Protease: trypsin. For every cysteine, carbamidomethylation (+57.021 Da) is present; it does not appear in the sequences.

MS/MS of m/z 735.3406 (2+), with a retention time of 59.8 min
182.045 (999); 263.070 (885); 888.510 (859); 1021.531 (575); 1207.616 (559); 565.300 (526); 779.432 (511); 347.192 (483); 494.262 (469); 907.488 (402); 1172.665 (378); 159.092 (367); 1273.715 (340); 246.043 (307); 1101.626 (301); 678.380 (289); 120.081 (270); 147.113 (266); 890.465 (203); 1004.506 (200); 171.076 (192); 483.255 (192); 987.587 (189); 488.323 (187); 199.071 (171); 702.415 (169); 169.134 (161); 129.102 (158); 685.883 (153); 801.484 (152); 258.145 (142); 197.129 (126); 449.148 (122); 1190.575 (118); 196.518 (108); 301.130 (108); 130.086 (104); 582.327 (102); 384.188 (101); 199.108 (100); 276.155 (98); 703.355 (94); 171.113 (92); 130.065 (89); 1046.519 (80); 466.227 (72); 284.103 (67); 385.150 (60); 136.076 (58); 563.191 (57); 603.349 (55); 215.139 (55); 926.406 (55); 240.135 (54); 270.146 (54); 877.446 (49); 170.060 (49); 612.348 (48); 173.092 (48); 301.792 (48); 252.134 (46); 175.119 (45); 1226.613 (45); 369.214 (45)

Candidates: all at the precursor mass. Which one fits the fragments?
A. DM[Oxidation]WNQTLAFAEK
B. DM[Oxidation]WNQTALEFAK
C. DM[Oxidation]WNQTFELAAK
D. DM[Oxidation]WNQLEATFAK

A.

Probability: 0.99
Identified fragments: 120.081 Imm-F | 129.102 y1-H2O | 130.086 y1-NH3 | 147.113 y1 | 159.092 Imm-W | 199.071 b2-CH4SO | 215.139 internal TL | 258.145 y2-H2O | 263.070 b2 | 276.155 y2 | 301.130 internal WN | 347.192 y3 | 385.150 b3-CH4SO | 449.148 b3 | 494.262 y4 | 563.191 b4 | 565.300 y5 | 678.380 y6 | 779.432 y7 | 890.465 y8-NH3 | 907.488 y8 | 1004.506 y9-NH3 | 1021.531 y9 | 1190.575 y10-NH3 | 1207.616 y10
Likely also present: VPTANVSVVDLTVR, charge 2, m/z 735.42; its peaks: 175.119 y1 | 197.129 b2 | 369.214 b4 | 483.255 b5 | 488.323 y4 | 582.327 b6 | 603.349 y5 | 702.415 y6 | 801.484 y7 | 888.510 y8 | 987.587 y9 | 1101.626 y10 | 1172.665 y11 | 1273.715 y12